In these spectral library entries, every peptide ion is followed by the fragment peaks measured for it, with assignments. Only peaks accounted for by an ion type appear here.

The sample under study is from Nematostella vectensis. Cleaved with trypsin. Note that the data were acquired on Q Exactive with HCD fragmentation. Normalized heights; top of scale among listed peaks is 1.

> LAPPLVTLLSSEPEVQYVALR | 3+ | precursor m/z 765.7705
175.119=0.207 (y1+)
185.128=0.157 (b2+)
199.072=0.044 (int SE-H2O)
199.108=0.123 (int EP-CO)
201.123=0.042 (int VT)
215.138=0.045 (int TL)
217.082=0.035 (int SE)
227.102=0.379 (int EP)
228.135=0.058 (int VQ)
288.204=0.051 (y2+)
308.196=0.106 (int PPL)
326.170=0.117 (int PEV)
359.240=0.204 (y3+)
407.266=0.223 (int PPLV)
411.260=0.047 (int PLVT)
454.229=0.051 (int PEVQ)
458.308=0.188 (y4+)
508.313=0.053 (int PPLVT)
528.797=0.043 (y9-H2O++)
537.801=0.511 (y9++)
591.386=0.130 (b6+)
692.439=0.042 (b7+)
749.432=0.392 (y6+)
805.522=0.126 (b8+)
848.497=0.333 (y7+)
918.607=0.053 (b9+)
977.542=0.157 (y8+)
1056.599=0.064 (y9-H2O+)
1074.595=1.000 (y9+)
1203.641=0.045 (y10+)
Certainty: high, 99%